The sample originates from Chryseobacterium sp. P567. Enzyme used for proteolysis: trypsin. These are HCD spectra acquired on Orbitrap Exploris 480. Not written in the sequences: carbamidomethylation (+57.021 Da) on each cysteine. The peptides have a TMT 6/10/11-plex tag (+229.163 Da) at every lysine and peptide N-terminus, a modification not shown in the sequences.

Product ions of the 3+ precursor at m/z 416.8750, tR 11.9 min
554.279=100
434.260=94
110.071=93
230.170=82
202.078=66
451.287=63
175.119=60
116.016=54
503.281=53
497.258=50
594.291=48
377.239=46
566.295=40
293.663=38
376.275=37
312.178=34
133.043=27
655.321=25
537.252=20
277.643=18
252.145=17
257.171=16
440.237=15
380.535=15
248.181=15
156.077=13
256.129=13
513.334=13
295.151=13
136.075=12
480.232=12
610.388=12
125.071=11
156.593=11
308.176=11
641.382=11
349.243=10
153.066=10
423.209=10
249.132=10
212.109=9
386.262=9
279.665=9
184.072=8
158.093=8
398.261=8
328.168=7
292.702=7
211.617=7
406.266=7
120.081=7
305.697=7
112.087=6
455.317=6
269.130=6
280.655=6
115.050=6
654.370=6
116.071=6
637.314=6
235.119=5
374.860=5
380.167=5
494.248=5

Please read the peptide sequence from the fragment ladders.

The precursor is at m/z 416.8750, its charge is 3+, and its neutral mass is 1247.603 Da.

The y series is read from the C-terminus and starts from water plus a proton (19.018):
y1 175.119: +156.101 = R
y2 312.178: +137.059 = H
y3 440.237: +128.059 = Q
y4 497.258: +57.021 = G
y5 554.279: +57.021 = G
y6 655.321: +101.042 = T
What remains between the final y ion and the whole peptide (MH+)? 593.29 = unidentified residues

b ions, from the N-terminus, starting at a proton (1.007):
b1 377.239: +376.232 = F with the terminal +229.16
b2 434.260: +57.021 = G
b3 594.291: +160.031 = C(+57.02)

FGCTGGQHR, calculated mass 1247.603 Da, is the peptide that was matched.

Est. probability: 99%
Peak identities: immonium H 110.071; immonium R-NH3 112.087; internal-GG 115.050; immonium F 120.081; immonium C(cam) 133.043; y2++ 156.593; y1-NH3 158.093; y1 175.119; y3-NH3++ 212.109; cleaved tag 230.170; y4++ 249.132; y5-NH3++ 269.130; y5++ 277.643; y2-NH3 295.151; y2 312.178; y6++ 328.168; a1 349.243; b1 377.239; internal-GGQH 380.167; a2 406.266; y3-NH3 423.209; b2 434.260; y3 440.237; y4-NH3 480.232; y4 497.258; y5-NH3 537.252; y5 554.279; a3 566.295; b3 594.291; y6-H2O 637.314; y6 655.321